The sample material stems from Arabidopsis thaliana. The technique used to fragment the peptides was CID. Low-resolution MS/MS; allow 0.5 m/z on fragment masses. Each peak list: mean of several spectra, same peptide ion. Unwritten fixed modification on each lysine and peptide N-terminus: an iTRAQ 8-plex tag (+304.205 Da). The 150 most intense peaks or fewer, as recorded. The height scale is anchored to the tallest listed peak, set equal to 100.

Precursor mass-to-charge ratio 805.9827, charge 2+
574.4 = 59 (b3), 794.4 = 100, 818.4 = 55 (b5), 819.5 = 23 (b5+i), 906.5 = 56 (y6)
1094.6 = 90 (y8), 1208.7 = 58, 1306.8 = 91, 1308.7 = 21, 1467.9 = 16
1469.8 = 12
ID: VLGMIPGMGK
Confidence: 90%
Modifications: only the fixed ones; Bonds covered: 4 of 9; Protein: Signal recognition particle subunit SRP54, chloroplastic (FFC, P37107); Species: Arabidopsis thaliana; Order not shown by the fragments: V1-L2, P6-K10